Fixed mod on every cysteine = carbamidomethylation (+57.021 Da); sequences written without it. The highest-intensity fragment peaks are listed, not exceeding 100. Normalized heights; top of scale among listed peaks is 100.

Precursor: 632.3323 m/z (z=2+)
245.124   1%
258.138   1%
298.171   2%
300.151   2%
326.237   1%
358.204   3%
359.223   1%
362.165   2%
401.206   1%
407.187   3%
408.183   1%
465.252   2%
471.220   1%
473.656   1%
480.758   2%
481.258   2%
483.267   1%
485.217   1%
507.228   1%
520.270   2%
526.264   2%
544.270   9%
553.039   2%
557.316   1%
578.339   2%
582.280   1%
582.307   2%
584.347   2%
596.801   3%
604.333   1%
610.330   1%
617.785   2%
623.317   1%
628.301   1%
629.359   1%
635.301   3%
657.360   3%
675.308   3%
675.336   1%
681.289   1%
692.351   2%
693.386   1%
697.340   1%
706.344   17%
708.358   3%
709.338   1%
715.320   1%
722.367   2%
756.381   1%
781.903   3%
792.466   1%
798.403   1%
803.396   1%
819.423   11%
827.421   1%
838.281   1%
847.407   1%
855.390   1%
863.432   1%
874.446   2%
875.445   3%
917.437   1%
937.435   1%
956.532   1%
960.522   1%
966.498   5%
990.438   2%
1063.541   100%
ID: TVPFIADLMEK
Assignment confidence: very high, 99%
Close rivals: none
Molecular formula: C58H94N12O17S; Mass error: -6.3 ppm; Explained intensity: 65%; Bond coverage: 7 of 10; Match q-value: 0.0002
Peak assignments: {"y2-H2O": 258.138, "b3": 298.171, "internal IAD": 300.151, "y7-H2O 2+": 401.206, "y3": 407.187, "y4": 520.270, "internal PFIAD": 544.270, "prec-H2O 2+": 623.317, "b6": 629.359, "y5": 635.301, "y6": 706.344, "y7": 819.423, "y8": 966.498, "y9": 1063.541}

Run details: Digestion protease: trypsin.